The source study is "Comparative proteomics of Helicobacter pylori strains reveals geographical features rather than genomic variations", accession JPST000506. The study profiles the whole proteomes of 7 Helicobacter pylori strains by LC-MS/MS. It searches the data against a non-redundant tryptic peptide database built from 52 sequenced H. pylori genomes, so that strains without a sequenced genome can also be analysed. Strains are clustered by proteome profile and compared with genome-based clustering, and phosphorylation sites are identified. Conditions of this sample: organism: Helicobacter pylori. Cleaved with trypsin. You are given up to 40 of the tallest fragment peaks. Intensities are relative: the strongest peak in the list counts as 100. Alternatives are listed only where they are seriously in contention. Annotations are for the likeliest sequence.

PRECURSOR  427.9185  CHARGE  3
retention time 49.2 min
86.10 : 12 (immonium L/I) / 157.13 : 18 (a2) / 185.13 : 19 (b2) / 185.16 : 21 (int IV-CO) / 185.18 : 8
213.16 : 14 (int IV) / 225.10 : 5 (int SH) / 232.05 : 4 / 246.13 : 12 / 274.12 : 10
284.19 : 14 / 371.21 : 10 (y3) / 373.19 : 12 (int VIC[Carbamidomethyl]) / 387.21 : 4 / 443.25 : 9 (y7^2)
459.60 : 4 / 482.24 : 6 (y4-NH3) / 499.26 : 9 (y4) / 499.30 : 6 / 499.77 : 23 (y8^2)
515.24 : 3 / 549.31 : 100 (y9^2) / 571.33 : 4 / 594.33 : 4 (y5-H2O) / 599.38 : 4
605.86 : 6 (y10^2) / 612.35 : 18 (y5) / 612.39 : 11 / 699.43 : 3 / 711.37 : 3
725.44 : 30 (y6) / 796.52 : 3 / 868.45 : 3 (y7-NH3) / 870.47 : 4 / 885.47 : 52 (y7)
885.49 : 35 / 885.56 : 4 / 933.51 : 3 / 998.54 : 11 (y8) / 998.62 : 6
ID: AIVIC[Carbamidomethyl]LLQSHK
Chance of being right: 0.99
Other possibilities: none found
Modified residues: carbamidomethylation on C5; Calculated mass: 1280.7275 Da; Precursor mass error: +4.8 ppm; Intensity explained: 73%; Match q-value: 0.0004; Stretches of unproven order: S9-K11